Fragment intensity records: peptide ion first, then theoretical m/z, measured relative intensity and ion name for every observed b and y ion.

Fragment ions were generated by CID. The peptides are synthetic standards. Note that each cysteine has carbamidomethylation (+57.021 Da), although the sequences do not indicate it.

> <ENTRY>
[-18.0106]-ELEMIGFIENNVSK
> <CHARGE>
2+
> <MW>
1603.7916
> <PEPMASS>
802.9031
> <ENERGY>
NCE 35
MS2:
(234.145;3)(y2) (333.213;3)(y3) (354.166;18)(b3) (447.256;5)(y4)
(485.206;42)(b4) (560.803;1)(y10++) (561.299;24)(y5) (598.291;45)(b5)
(626.324;11)(y11++) (655.312;68)(b6) (690.342;48)(y6) (747.387;3)(y13++)
(915.464;25)(b8) (950.494;17)(y8) (1007.516;100)(y9) (1044.507;5)(b9)
(1120.600;15)(y10) (1158.550;1)(b10) (1272.593;3)(b11) (1371.661;15)(b12)
(1458.693;5)(b13)
END

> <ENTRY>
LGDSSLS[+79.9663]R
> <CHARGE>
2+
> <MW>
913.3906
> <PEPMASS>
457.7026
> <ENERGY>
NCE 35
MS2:
(171.113;80)(b2) (175.119;89)(y1) (271.620;2)(y4++) (286.140;20)(b3)
(315.136;6)(y5++) (342.117;13)(y2) (373.172;100)(b4) (401.161;16)(y7++)
(542.233;6)(y4) (573.288;15)(b6) (629.265;11)(y5) (740.286;3)(b7)
(744.292;92)(y6) (801.314;26)(y7)
END

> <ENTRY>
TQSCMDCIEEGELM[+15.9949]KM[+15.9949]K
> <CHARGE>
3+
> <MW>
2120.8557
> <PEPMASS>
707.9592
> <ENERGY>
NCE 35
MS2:
(230.114;6)(b2) (682.363;5)(y5) (700.317;3)(y11++) (757.830;4)(y12++)
(823.351;5)(y13++) (903.366;15)(y14++) (914.865;7)(b15++) (946.882;100)(y15++)
END

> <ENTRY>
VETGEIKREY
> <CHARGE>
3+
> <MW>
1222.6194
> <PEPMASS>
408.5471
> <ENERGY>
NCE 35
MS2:
(229.118;11)(b2) (354.706;20)(y5++) (447.738;3)(y7++) (498.261;100)(y8++)
(516.230;2)(b5) (562.783;41)(y9++)
END

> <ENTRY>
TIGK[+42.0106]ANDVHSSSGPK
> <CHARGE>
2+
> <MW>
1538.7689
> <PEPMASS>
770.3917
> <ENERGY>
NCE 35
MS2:
(244.166;1)(y2) (301.187;3)(y3) (388.219;4)(y4) (442.266;5)(b4)
(475.251;4)(y5) (513.303;2)(b5) (514.244;1)(y10++) (549.762;3)(y11++)
(562.283;17)(y6) (627.346;2)(b6) (634.815;8)(y12++) (663.326;100)(y13++)
(699.342;25)(y7) (719.868;5)(y14++) (742.373;6)(b7) (798.410;15)(y8)
(841.441;3)(b8) (913.437;10)(y9) (978.500;10)(b9) (1027.480;26)(y10)
(1065.532;3)(b10) (1098.517;40)(y11) (1152.564;2)(b11) (1239.596;2)(b12)
(1296.618;3)(b13) (1325.644;11)(y13)
END

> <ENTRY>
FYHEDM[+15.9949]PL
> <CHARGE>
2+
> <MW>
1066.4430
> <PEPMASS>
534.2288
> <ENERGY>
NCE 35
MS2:
(229.155;59)(y2) (311.139;1)(b2) (376.190;4)(y3) (420.155;7)(b6++)
(448.198;4)(b3) (468.681;41)(b7++) (491.217;1)(y4) (577.241;2)(b4)
(620.260;1)(y5) (692.267;7)(b5) (757.319;4)(y6) (839.303;100)(b6)
END

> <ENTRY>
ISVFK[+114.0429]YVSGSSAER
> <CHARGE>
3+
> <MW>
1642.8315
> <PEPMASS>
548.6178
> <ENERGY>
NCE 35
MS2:
(175.119;2)(y1) (201.123;7)(b2) (300.192;4)(b3) (304.162;4)(y2)
(347.162;14)(y7++) (375.199;12)(y3) (396.696;6)(y8++) (426.734;5)(b6++)
(447.260;12)(b4) (462.231;56)(y4) (476.269;45)(b7++) (478.228;8)(y9++)
(519.785;18)(b8++) (591.811;4)(b10++) (599.297;7)(y10++) (606.284;37)(y6)
(635.327;6)(b11++) (670.846;1)(b12++) (672.831;39)(y11++) (689.398;10)(b5)
(693.316;100)(y7) (722.365;35)(y12++) (735.367;2)(b13++) (765.881;13)(y13++)
(792.385;3)(y8) (852.461;11)(b6) (951.530;12)(b7) (955.448;1)(y9)
(1038.562;1)(b8)
END

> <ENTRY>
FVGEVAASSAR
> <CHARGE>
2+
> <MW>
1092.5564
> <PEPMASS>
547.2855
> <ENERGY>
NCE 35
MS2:
(175.119;3)(y1) (246.156;6)(y2) (247.144;26)(b2) (304.166;3)(b3)
(331.185;2)(y7++) (333.188;19)(y3) (395.706;1)(y8++) (420.220;27)(y4)
(433.208;25)(b4) (473.751;5)(y10++) (491.257;34)(y5) (532.277;32)(b5)
(562.294;64)(y6) (603.314;16)(b6) (661.363;37)(y7) (674.351;15)(b7)
(761.383;9)(b8) (790.405;5)(y8) (847.427;100)(y9) (848.415;58)(b9)
(919.452;2)(b10)
END

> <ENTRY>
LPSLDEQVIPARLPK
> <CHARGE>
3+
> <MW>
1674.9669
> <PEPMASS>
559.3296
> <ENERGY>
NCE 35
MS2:
(211.144;7)(b2) (298.176;2)(b3) (341.224;23)(y6++) (397.766;7)(y7++)
(526.287;3)(b5) (575.851;8)(y10++) (584.388;3)(y5) (633.364;10)(y11++)
(655.330;2)(b6) (681.441;100)(y6) (689.906;7)(y12++) (716.912;3)(b13++)
(733.422;55)(y13++) (765.438;2)(b14++) (781.949;60)(y14++) (783.388;27)(b7)
(794.525;8)(y7) (882.457;42)(b8) (995.541;5)(b9)
END

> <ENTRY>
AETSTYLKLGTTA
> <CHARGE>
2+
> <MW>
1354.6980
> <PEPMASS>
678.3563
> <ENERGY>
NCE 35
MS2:
(201.087;2)(b2) (292.150;4)(y3) (302.135;9)(b3) (349.172;2)(y4)
(389.167;3)(b4) (462.256;24)(y5) (484.277;2)(y9++) (490.214;11)(b5)
(504.274;1)(b9++) (532.785;3)(b10++) (578.316;23)(y11++) (583.309;7)(b11++)
(590.351;83)(y6) (633.832;22)(b12++) (642.838;10)(y12++) (653.278;26)(b6)
(703.435;100)(y7) (766.362;32)(b7) (866.498;78)(y8) (894.457;23)(b8)
(967.546;31)(y9) (1007.541;25)(b9) (1054.578;21)(y10) (1064.562;14)(b10)
(1155.626;16)(y11) (1165.610;24)(b11)
END

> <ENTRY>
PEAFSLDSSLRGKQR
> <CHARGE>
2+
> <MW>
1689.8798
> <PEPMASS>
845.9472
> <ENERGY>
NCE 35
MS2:
(298.140;10)(b3) (303.178;1)(y2) (431.272;2)(y3) (445.208;5)(b4)
(466.275;43)(y8++) (488.294;15)(y4) (523.789;3)(y9++) (532.240;3)(b5)
(580.331;2)(y10++) (602.304;1)(b11++) (623.847;3)(y11++) (630.815;2)(b12++)
(645.324;3)(b6) (694.862;2)(b13++) (697.381;5)(y12++) (732.900;100)(y13++)
(757.479;4)(y6) (758.891;5)(b14++) (760.351;33)(b7) (797.421;5)(y14++)
(931.543;61)(y8) (1046.570;3)(y9) (1047.499;2)(b10) (1203.600;8)(b11)
(1260.622;1)(b12) (1388.717;5)(b13) (1516.775;7)(b14)
END

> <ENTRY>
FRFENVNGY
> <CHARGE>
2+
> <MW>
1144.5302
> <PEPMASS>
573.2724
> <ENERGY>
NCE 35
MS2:
(182.081;18)(y1) (239.103;41)(y2) (304.177;18)(b2) (353.146;35)(y3)
(452.214;12)(y4) (454.225;12)(b7++) (482.735;47)(b8++) (566.257;18)(y5)
(580.288;24)(b4) (694.331;35)(b5) (695.299;12)(y6) (793.399;100)(b6)
(842.368;18)(y7) (907.442;76)(b7) (964.464;47)(b8)
END

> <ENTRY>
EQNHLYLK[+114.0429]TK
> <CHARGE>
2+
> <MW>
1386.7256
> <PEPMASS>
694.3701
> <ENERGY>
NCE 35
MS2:
(248.160;12)(y2) (258.108;3)(b2) (372.151;4)(b3) (383.727;2)(y5++)
(490.298;42)(y3) (509.210;35)(b4) (565.819;43)(y8++) (570.793;4)(b8++)
(603.382;56)(y4) (621.317;35)(b9++) (622.294;43)(b5) (629.849;18)(y9++)
(766.446;100)(y5) (785.358;19)(b6) (879.530;59)(y6) (898.442;21)(b7)
(1016.589;23)(y7) (1130.632;14)(y8) (1140.580;21)(b8) (1241.627;9)(b9)
END

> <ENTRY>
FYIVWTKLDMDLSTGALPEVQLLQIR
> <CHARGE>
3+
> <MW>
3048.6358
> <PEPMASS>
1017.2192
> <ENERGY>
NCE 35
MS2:
(416.262;10)(y3) (424.223;1)(b3) (523.292;1)(b4) (529.346;5)(y4)
(548.330;14)(y9++) (604.872;3)(y10++) (642.430;3)(y5) (709.371;2)(b5)
(719.425;2)(y13++) (762.941;2)(y14++) (770.488;5)(y6) (806.908;1)(b13++)
(810.419;2)(b6) (857.431;1)(b14++) (869.557;5)(y7) (876.996;5)(y16++)
(885.942;3)(b15++) (921.461;36)(b16++) (938.513;4)(b7) (942.517;2)(y17++)
(978.003;48)(b17++) (998.599;8)(y8) (1000.030;3)(y18++) (1051.598;2)(b8)
(1056.572;2)(y19++) (1091.050;1)(b19++) (1095.652;100)(y9) (1120.620;2)(y20++)
(1140.585;3)(b20++) (1166.625;2)(b9) (1171.143;1)(y21++) (1204.614;4)(b21++)
(1208.736;8)(y10) (1261.156;8)(b22++) (1279.773;3)(y11) (1297.665;4)(b10)
(1313.717;1)(y23++) (1317.698;15)(b23++) (1336.795;3)(y12) (1381.727;8)(b24++)
(1412.692;2)(b11) (1437.842;4)(y13) (1525.776;4)(b12) (1612.808;1)(b13)
(1713.856;1)(b14) (1841.914;2)(b16) (1954.998;6)(b17)
END